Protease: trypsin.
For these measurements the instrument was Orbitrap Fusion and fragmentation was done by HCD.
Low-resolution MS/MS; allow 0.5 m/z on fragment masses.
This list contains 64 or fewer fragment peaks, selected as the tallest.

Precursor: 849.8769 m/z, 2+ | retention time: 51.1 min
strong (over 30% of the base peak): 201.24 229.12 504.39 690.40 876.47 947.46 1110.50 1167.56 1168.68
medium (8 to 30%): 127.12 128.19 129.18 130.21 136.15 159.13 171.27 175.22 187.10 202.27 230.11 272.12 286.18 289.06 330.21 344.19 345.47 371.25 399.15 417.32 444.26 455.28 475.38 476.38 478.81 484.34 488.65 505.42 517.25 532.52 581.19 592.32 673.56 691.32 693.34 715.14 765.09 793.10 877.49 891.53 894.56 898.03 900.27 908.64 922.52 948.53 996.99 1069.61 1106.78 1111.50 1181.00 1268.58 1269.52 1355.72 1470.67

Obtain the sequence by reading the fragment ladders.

The precursor, m/z 849.8769 with charge state 2+, has neutral mass 1697.739 Da.

The y-ion series, read from the C-terminus, with a start of 19.018 (water plus a proton):
y1 175.22: +156.20 = R
y? 417.32: +242.10 = tentatively E + L/I, or K/Q + N, order unknown
y? 504.39: +87.07 = S
y? 690.40: +186.01 = W
y? 876.47: +186.07 = W
y? 947.46: +70.99 = A
y? 1110.50: +163.04 = Y
y? 1167.56: +57.06 = G
y? 1268.58: +101.02 = T
y? 1355.72: +87.14 = S
y? 1470.67: +114.95 = D
MH+ exceeds the last y ion by 228.08, corresponding to tentatively D + L/I, or E + V, or M + P, or N + N, order unknown

The b ions, taken from the N-terminus, build up from a proton (1.007):
b2 229.12: +228.11 = tentatively D + L/I, or E + V, or M + P, or N + N, order unknown
b3 344.19: +115.07 = D

These steps get as far as [228.11]DSTGYAWWS[242.10]R, leaving the gaps open.

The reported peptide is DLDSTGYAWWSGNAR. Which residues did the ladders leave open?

DL weighs 228.111, for the gap of 228.11.
GNA weighs 242.102, for the gap of 242.10.
Total: 1697.743 Da calculated, 1697.739 Da from the precursor.

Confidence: confident
Explained peaks:
- 947.46: y8
- 876.47: y7
- 690.40: y6
- 1167.56: y10
- 201.24: a2
- 504.39: y5
- 1168.68: y10 isotope
- 229.12: b2
- 1110.50: y9
- 948.53: y8 isotope
- 877.49: y7 isotope
- 175.22: y1
- 344.19: b3
- 1268.58: y11
- 691.32: y6 isotope
- 159.13: W immonium
- 1355.72: y12
- 417.32: y4
- 505.42: y5 isotope
- 1269.52: y11 isotope
- 1470.67: y13
- 1111.50: y9 isotope
- 136.15: Y immonium